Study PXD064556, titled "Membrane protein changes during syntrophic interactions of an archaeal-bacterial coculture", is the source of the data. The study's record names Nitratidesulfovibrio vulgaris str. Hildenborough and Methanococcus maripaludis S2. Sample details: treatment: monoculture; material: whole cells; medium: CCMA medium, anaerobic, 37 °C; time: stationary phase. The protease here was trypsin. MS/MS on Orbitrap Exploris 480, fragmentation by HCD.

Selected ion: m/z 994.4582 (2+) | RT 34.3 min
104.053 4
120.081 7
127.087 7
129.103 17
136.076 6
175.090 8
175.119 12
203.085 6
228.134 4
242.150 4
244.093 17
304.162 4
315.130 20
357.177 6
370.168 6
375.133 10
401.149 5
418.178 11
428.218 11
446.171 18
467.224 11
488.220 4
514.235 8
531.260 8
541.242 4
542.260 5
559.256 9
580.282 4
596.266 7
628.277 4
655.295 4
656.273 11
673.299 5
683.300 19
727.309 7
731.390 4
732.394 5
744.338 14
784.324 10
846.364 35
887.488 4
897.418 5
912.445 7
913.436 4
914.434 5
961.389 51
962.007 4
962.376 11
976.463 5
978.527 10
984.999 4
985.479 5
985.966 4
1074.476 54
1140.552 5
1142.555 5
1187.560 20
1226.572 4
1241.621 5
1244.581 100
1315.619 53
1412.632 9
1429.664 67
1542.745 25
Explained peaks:
175.12 y1 +R
304.16 y2 +E
467.22 y3 +Y
596.27 y4 +E
683.30 y5 +S
846.36 y6 +Y
961.39 y7 +D
1074.48 y8 +I
1187.56 y9 +L
1244.58 y10 +G
1315.62 y11 +A
1429.66 y12 +N
1542.75 y13 +L
203.09 b2 +AM
375.13 b4 +DG
446.17 b5 +A
559.26 b6 +L
673.30 b7 +N
744.34 b8 +A
914.43 b10 +GL
1142.56 b12 +ID
1226.57 y10-H2O
1412.63 y12-NH3
541.24 b6-H2O
656.27 b7-NH3
727.31 b8-NH3
784.32 b9-NH3
897.42 b10-NH3
175.09 a2
418.18 a5
531.26 a6
228.13 int(LN)
242.15 int(GAL)
244.09 int(DGA)
357.18 int(DGAL)
104.05 immonium M
136.08 immonium Y
Matches:
- AMDGALNAGLIDYSEYER | 99%
Chemical formula: C85H130N22O31S; Monoisotopic mass: 1986.8993 Da; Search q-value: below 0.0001; Protein's organism: Methanococcus maripaludis; Precursor neutral mass: 1986.902 Da; Residues the ladder does not order: A1-M2, D3-G4